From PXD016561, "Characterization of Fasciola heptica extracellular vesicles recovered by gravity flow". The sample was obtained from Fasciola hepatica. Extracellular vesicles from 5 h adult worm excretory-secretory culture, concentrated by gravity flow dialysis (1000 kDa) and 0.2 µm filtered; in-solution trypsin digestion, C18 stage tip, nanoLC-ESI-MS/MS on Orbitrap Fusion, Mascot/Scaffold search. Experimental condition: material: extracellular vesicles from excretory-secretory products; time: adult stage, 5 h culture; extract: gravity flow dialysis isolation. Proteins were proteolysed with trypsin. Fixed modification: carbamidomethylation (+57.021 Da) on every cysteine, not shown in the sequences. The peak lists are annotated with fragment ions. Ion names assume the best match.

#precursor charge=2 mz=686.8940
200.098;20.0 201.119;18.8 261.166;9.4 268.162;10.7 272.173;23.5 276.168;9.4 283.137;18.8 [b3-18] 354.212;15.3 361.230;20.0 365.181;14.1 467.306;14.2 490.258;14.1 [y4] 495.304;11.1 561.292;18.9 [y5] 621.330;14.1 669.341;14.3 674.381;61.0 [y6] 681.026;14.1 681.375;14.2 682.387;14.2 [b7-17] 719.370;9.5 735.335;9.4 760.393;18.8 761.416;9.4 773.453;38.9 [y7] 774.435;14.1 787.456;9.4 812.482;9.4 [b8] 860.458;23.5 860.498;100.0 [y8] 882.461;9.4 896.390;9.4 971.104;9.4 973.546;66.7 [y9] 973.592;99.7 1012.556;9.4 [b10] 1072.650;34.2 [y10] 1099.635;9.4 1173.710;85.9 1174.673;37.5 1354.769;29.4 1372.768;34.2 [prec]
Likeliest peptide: AQTVLSVLAESVR [firm, 99%]
Calculated monoisotopic mass: 1371.7722 Da; Matched intensity: 41%; Cleavages seen: 8 of 12; Protein match: DUF5743 domain-containing protein (D915_001096, A0A2H1CTU2); Species: Fasciola hepatica; Precursor neutral mass: 1371.773 Da